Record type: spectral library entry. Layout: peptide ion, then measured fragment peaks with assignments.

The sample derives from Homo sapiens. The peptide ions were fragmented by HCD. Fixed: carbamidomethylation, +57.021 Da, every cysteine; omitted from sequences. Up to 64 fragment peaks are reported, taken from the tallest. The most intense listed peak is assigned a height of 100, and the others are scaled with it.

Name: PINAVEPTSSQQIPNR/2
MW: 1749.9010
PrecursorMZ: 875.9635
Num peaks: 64
110.072 2
120.082 2
129.103 9
130.087 2
136.076 7
147.113 3
175.120 3 y1
183.150 20 a2
186.088 6 internal NA
199.181 12
202.083 3
211.145 11 b2
213.088 7
227.176 5
246.092 5
253.120 3
273.120 2
285.157 13 internal NAV
299.172 2 internal INA
325.188 37 b3
357.178 6
368.229 7 a4
376.151 6
379.201 5 b4-NH3
386.216 33 y3
396.226 41 b4
409.155 2
414.202 2 internal NAVE
428.291 17
450.275 2
465.203 5
467.299 11 a5
478.268 2 b5-NH3
495.293 17 b5
499.294 9
507.259 2 y9-NH3++
525.272 3
596.347 2 a6
607.313 6 b6-NH3
624.339 20 b6
729.452 2
812.445 2
842.450 5 y7
871.438 2
899.558 26
919.978 6
929.475 5 y8
930.497 3
1031.562 4
1110.552 5 y10-NH3
1127.586 100 y10
1146.581 2
1147.555 2
1221.595 3
1238.613 6 y11-H2O
1256.630 53 y11
1283.088 2
1355.701 21 y12
1365.706 2 b13
1366.710 3 b13 13C
1426.748 9 y13
1493.706 3
1540.770 8 y14
1541.812 9
Match confidence: confident, 99%

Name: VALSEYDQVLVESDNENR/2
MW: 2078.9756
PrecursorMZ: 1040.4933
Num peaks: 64
101.071 10 imm Q
129.102 11
136.076 11 imm Y
143.117 15 a2
147.113 4
171.112 38 b2
175.118 42 y1
199.072 5 internal SE-H2O
201.123 14 internal LS
217.081 22 internal SE
240.098 12
244.093 10 internal DQ
254.148 4 internal ALS-H2O
272.162 8 internal ALS
276.168 5
284.197 12 b3
289.160 17 y2
298.140 9 internal VES-H2O
311.134 51
316.151 5 internal VES
347.203 11
353.219 9 b4-H2O
354.174 4
369.176 16
380.145 10 internal SEY
382.171 52
401.202 4 internal ALSE
407.155 5 internal YDQ
412.182 4
475.262 15
482.261 10 b5-H2O
495.174 4 internal SEYD
500.269 8 b5
532.246 44 y4
604.301 9
647.276 10 y5
703.371 11
722.293 4
734.305 44 y6
832.406 9
845.345 9 y7-H2O
846.333 4
863.345 71 y7
901.404 9
903.441 9
904.455 5
906.420 14 b8
962.411 57 y8
990.479 18
991.486 19
1005.477 10 b9
1031.959 14
1057.512 4
1058.476 4 y9-NH3
1070.467 4
1075.498 100 y9
1174.562 34 y10
1274.627 10
1275.629 15
1285.608 15 y11-NH3
1302.626 14 y11
1417.651 19 y12
1548.746 8 b14
1580.707 13 y13
Match confidence: confident, 99%